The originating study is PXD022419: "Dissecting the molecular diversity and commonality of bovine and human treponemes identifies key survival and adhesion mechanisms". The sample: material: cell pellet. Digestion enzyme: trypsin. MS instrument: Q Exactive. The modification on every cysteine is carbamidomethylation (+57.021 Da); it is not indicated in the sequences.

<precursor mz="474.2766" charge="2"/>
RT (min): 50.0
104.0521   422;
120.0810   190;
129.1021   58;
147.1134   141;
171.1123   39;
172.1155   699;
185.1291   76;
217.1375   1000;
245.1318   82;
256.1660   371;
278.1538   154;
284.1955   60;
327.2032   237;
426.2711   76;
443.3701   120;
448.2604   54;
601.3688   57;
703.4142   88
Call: MIAALAVMK (confidence 0.99)
Molecular formula: C42H78N10O10S2
Calculated mass: 946.5344 Da
Mass error: +4.5 ppm
Share of listed intensity explained: 71%
Cleavages seen: 4 of 8
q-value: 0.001
Protein match: DUF5940 domain-containing protein (HMPREF9195_01244, A0AA87TGM3)
Order not shown by the fragments: M1-I2, A3-L5, A6-V7
Identified fragments: 104.05 immonium M | 129.10 y_1-H2O | 147.11 y_1 | 171.11 internal-AV | 185.13 internal-IA | 217.14 a_2 | 245.13 b_2 | 256.17 internal-IAA | 278.15 y_2 | 284.20 internal-LAV | 327.20 internal-AALA | 448.26 y_4 | 703.41 y_7